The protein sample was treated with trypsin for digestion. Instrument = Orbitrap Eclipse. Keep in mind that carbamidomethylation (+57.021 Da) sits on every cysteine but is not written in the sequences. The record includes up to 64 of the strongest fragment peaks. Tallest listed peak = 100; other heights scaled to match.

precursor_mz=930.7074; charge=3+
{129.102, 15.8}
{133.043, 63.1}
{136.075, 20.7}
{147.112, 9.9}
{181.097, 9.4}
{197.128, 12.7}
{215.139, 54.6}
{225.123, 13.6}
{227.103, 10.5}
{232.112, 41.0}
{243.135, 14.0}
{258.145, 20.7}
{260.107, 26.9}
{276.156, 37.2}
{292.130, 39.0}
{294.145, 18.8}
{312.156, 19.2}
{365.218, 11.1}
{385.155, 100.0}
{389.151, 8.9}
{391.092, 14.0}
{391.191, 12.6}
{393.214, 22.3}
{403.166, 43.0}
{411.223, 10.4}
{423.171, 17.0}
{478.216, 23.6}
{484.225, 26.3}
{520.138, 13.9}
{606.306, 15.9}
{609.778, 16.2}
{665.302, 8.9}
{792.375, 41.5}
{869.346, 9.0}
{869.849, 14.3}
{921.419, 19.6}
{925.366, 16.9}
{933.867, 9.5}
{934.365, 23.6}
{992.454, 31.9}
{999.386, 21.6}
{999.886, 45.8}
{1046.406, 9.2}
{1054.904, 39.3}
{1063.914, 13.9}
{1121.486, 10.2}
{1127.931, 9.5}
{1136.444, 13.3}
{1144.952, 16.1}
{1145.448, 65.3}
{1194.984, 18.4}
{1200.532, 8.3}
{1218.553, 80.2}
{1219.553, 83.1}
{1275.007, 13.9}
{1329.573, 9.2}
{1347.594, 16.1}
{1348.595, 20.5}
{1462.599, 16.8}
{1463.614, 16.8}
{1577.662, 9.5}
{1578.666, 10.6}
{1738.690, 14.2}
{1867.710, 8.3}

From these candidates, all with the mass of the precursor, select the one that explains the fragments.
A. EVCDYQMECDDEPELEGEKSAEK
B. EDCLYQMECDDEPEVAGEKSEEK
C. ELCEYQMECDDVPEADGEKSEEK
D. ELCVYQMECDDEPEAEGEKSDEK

D, i.e. ELCVYQMECDDEPEAEGEKSDEK. b and y ions with a match: 3 for A, 2 for B, 9 for C and 19 for D.

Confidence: almost certain
Peak assignments:
147.112 → y_1 +K
276.156 → y_2 +E
478.216 → y_4 +SD
606.306 → y_5 +K
792.375 → y_7 +GE
921.419 → y_8 +E
992.454 → y_9 +A
1121.486 → y_10 +E
1218.553 → y_11 +P
609.778 → y_11++
1347.594 → y_12 +E
1577.662 → y_14 +DD
869.346 → y_15++ +C
933.867 → y_16++ +E
999.386 → y_17++ +M
1144.952 → y_19++ +YQ
243.135 → b_2 +EL
403.166 → b_3 +C
665.302 → b_5 +VY
129.102 → y_1-H2O
258.145 → y_2-H2O
1200.532 → y_11-H2O
1329.573 → y_12-H2O
1054.904 → y_18-NH3++
1136.444 → y_19-NH3++
225.123 → b_2-H2O
385.155 → b_3-H2O
484.225 → b_4-H2O
215.139 → a_2
227.103 → int. EP
232.112 → int. CV-CO
260.107 → int. CV
292.130 → int. YQ
389.151 → int. QME
391.092 → int. CDD
423.171 → int. CVY
520.138 → int. ECDD
133.043 → immonium C(cam)
136.075 → immonium Y
869.849 → y_15++ 13C
999.886 → y_17++ 13C
1219.553 → y_11 13C
1348.595 → y_12 13C
1578.666 → y_14 13C